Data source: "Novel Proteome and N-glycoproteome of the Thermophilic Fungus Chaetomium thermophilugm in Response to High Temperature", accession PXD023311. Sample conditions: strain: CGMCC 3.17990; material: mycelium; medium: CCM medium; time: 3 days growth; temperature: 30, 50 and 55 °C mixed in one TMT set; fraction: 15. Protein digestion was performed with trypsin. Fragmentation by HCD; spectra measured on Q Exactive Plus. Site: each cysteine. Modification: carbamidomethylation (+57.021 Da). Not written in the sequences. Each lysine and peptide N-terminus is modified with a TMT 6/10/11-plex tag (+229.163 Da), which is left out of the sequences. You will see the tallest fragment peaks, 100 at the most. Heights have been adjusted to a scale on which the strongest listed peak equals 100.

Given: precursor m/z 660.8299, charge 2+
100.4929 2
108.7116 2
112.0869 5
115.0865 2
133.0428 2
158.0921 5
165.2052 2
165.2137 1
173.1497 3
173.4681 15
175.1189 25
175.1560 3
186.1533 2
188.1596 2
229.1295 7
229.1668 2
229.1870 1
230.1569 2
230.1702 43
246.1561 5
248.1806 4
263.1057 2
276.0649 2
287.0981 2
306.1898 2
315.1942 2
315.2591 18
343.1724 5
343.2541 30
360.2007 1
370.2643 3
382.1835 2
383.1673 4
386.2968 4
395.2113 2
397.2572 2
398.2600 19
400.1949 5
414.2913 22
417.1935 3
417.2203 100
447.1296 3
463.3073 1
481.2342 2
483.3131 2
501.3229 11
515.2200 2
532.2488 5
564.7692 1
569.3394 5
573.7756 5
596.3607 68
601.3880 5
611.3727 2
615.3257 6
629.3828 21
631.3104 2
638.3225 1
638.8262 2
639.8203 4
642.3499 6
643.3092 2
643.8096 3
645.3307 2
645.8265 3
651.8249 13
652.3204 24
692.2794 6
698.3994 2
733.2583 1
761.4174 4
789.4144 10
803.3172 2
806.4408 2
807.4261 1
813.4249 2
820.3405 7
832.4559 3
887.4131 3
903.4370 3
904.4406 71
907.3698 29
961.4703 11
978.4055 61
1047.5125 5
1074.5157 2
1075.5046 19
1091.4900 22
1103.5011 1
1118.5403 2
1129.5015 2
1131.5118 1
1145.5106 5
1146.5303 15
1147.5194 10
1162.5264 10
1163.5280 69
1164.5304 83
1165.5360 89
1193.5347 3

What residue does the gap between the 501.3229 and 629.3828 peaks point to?
The gap is 128.0599, which matches glutamine (Q), residue mass 128.0586.

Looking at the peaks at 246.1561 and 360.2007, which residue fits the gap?
Observed 114.0446, residue mass 114.0429, matched to asparagine (N).

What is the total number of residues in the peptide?
Peptide length = 10 residues.

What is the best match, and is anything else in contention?
LASQCDGNAR (99%)

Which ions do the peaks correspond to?
112.0869 immonium R-NH3, 133.0428 immonium C(cam), 158.0921 y1-NH3, 175.1189 y1, 229.1295 y2-NH3, 230.1702 intact tag, 246.1561 y2, 276.0649 CD internal, 287.0981 DGN internal, 315.2591 a1, 343.1724 y3-NH3, 343.2541 b1, 360.2007 y3, 386.2968 a2, 400.1949 y4-NH3, 414.2913 b2, 417.2203 y4, 447.1296 CDGN internal, 483.3131 b3-H2O, 501.3229 b3, 515.2200 y5-NH3, 532.2488 y5, 601.3880 a4, 611.3727 b4-H2O, 629.3828 b4, 651.8249 prec-H2O 2+, 652.3204 prec-NH3 2+, 692.2794 y6, 761.4174 a5, 789.4144 b5, 803.3172 y7-NH3, 820.3405 y7, 887.4131 b6-NH3, 904.4406 b6, 907.3698 y8, 961.4703 b7, 978.4055 y9, 1047.5125 a8, 1075.5046 b8

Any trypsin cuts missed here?
No.

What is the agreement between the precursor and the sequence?
The m/z calculates to 660.8300, so the error is -0.2 ppm.